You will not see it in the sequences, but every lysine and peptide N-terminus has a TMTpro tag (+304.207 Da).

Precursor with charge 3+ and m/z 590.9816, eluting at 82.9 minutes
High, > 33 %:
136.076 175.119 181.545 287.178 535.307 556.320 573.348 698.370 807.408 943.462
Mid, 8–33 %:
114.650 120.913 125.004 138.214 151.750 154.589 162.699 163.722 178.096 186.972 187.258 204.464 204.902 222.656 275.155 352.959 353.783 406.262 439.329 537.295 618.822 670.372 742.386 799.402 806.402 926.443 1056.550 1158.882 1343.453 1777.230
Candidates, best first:
#1 TEYLSNADERLR [0.99]
Mods: only the fixed ones
Chemical formula: C69[13C]7H124N20[15N]2O26
Calculated monoisotopic mass: 1769.9233 Da
Precursor mass error: -0.2 ppm
Bond coverage: 6 of 11
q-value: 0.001
Residues the ladder does not order: L4-D8, R10-L11
Identified fragments: 175.119 y1 | 222.656 y3++ | 573.348 y4 | 287.178 y4++ | 537.295 y9++ | 618.822 y10++ | 406.262 b1 | 535.307 b2 | 698.370 b3 | 556.320 y4-NH3 | 742.386 y6-NH3 | 943.462 y8-NH3 | 1056.550 y9-NH3 | 670.372 a3 | 136.076 immonium Y

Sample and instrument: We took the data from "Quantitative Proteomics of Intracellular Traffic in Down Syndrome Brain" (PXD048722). The sample was taken from Mus musculus. Sample conditions: strain: Ts65Dn x B6C3F1 offspring; material: cerebral cortex synaptic fraction; extract: Triton-insoluble synaptic fraction. Proteins were digested with trypsin. Analysis was carried out on Orbitrap Fusion.